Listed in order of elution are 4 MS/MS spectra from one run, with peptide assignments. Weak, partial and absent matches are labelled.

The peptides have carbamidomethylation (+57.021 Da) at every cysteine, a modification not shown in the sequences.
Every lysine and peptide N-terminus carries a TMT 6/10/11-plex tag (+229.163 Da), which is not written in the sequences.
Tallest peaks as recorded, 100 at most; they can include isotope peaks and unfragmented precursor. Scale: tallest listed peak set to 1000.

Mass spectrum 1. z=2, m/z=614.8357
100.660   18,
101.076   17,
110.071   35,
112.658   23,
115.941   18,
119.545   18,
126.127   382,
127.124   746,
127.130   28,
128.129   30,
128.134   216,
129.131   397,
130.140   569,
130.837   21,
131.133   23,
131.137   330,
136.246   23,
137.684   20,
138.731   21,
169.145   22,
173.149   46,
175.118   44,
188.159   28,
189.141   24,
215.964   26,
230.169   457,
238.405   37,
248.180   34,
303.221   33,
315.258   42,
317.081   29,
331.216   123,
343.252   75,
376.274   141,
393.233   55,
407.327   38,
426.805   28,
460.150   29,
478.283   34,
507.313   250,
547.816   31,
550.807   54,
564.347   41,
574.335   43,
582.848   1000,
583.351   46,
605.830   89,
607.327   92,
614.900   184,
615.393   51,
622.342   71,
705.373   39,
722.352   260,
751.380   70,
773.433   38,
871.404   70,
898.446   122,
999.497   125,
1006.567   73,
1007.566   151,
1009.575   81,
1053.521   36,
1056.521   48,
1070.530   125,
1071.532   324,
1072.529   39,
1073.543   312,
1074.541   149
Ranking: {"TYQQ(+0.98)FRR": "35%", "TYQQFR(+0.98)R": "20%", "anything else": "45%"}
The site of the modification is ambiguous.
What each peak is for the first candidate:
175.118,y1
478.283,y3
607.327,y4
331.216,b1
622.342,b3
751.380,b4
898.446,b5
303.221,a1
605.830,precursor-H2O++
230.169,cleaved tag
126.127,tag reporter
127.124,tag reporter
127.130,tag reporter
128.129,tag reporter
128.134,tag reporter
129.131,tag reporter
130.140,tag reporter
131.133,tag reporter
131.137,tag reporter

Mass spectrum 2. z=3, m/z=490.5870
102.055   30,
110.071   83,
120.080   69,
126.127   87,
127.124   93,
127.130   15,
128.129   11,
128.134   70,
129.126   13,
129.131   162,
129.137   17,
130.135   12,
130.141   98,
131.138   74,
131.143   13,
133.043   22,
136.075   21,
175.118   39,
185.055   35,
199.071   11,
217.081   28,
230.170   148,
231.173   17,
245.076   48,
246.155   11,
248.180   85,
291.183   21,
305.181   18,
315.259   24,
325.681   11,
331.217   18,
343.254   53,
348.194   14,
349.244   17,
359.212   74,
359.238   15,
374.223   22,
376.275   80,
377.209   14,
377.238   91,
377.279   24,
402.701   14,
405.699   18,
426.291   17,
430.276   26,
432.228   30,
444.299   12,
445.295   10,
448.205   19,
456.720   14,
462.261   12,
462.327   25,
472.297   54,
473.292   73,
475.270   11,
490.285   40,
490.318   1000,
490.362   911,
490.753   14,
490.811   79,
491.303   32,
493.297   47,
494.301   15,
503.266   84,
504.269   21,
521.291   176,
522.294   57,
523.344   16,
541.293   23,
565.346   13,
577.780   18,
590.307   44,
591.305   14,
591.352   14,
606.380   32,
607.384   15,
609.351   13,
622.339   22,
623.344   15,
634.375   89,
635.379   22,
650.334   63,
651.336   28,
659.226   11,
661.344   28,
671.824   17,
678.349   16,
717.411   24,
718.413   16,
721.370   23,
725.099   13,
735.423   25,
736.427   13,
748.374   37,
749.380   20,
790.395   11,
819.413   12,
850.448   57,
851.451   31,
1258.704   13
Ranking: {"SDAFASACALAR isolated at M+1": "99%"}
What each peak is:
175.118,y1
246.155,y2
359.238,y3
430.276,y4
590.307,y5
661.344,y6
748.374,y7
819.413,y8
432.228,b2
503.266,b3
650.334,b4
721.370,b5
790.395,b6-H2O
475.270,a3
622.339,a4
120.080,imm. F
133.043,imm. C(cam)
230.170,cleaved tag
126.127,tag reporter
127.124,tag reporter
127.130,tag reporter
128.129,tag reporter
128.134,tag reporter
129.126,tag reporter
129.131,tag reporter
129.137,tag reporter
130.135,tag reporter
130.141,tag reporter
131.138,tag reporter
131.143,tag reporter
231.173,cleaved tag isotope
504.269,b3 isotope
591.305,y5 isotope
623.344,a4 isotope
651.336,b4 isotope
749.380,y7 isotope

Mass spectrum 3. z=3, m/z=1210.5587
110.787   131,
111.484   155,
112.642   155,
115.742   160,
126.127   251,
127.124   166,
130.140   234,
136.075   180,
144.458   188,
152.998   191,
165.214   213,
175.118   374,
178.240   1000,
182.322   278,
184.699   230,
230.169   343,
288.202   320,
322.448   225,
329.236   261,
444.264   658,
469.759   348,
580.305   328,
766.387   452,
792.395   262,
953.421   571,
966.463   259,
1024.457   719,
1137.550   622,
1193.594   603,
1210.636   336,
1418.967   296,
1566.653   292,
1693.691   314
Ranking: {"VN(+0.98)GCYEALSGGATTEGFEDFTGGIAEWYELR": "90%"}
What each peak is:
175.118,y1
288.202,y2
580.305,y4
766.387,y5
966.463,y7
1193.594,y10
329.236,b1
444.264,b2
953.421,b6
1024.457,b7
1137.550,b8
136.075,imm. Y
230.169,cleaved tag
126.127,tag reporter
127.124,tag reporter
130.140,tag reporter

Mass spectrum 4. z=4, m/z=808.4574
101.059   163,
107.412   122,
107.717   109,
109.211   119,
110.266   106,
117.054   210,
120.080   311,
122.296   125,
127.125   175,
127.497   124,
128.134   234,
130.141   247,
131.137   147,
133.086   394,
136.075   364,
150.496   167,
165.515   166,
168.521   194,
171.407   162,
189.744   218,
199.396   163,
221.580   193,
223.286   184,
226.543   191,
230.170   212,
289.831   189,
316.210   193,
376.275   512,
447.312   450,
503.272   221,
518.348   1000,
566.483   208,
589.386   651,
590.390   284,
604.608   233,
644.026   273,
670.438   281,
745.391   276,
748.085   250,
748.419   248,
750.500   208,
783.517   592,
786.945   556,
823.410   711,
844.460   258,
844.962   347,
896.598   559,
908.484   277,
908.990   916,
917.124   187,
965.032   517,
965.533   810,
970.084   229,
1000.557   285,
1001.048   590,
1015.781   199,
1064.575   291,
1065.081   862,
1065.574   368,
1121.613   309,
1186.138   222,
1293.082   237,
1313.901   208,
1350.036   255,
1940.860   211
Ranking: {"SLEADLEDLKDQIAQLEASLAAAK isolated at M+1": "40%", "SLEADLEDLKDQIAQ(+0.98)LEASLAAAK": "30%", "SLEADLEDLKDQ(+0.98)IAQLEASLAAAK": "15%", "anything else": "15%"}
What each peak is for the first candidate:
376.275,y1
447.312,y2
518.348,y3
589.386,y4
745.391,b5
786.945,b10++
844.460,b11++
908.484,b12++
965.032,b13++
1000.557,b14++
1064.575,b15++
230.170,cleaved tag
127.125,tag reporter
128.134,tag reporter
130.141,tag reporter
131.137,tag reporter
590.390,y4 isotope
844.962,b11++ isotope
908.990,b12++ isotope
965.533,b13++ isotope
1065.081,b15++ isotope
1065.574,b15++ 2nd isotope

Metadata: The sample material stems from Felis catus. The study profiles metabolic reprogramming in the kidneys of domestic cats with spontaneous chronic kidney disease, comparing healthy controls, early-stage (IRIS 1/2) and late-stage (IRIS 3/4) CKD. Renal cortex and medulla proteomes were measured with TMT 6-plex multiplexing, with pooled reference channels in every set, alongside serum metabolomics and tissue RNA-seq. Recorded for this sample: material: kidney cortex. Proteolysis was carried out with trypsin. These spectra were measured on Orbitrap Fusion Lumos.